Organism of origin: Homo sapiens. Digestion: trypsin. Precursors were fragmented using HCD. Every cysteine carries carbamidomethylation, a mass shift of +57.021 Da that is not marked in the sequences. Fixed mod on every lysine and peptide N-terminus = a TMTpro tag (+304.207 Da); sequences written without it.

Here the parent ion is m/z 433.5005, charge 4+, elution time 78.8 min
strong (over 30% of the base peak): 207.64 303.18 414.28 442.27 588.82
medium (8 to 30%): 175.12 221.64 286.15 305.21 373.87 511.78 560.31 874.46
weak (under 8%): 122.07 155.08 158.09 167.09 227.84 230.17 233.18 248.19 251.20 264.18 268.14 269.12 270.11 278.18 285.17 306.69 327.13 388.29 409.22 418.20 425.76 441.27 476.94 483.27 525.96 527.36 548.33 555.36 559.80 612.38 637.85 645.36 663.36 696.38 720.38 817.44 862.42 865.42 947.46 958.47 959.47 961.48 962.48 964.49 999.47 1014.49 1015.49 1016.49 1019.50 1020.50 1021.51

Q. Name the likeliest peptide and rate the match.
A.
  HIGPGDKDQR 0.99

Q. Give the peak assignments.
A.
155.08	int(GP)
158.09	y1-NH3
175.12	y1
221.64	b1++
270.11	int(PGD)
278.18	b2++
285.17	y2-H2O
286.15	y2-NH3
303.18	y2
305.21	intact tag
306.69	b3++
327.13	int(GPGD)
373.87	y7+++
414.28	a1
418.20	y3
425.76	y4++
442.27	b1
476.94	b8+++
483.27	y5++
511.78	y6++
527.36	a2
548.33	int(DK)
555.36	b2
560.31	y7++
588.82	y8++
612.38	b3
645.36	y9++
663.36	int(DKD)
720.38	int(GDKD)
817.44	int(PGDKD)

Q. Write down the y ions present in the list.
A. y1, y2, y3, y4, y5, y6, y7, y8 and y9.

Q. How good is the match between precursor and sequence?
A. By calculation the m/z is 433.5003, which means an error of +0.5 ppm.

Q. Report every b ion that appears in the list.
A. b1, b2, b3 and b8.

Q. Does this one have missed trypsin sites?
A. n = 1; after K7.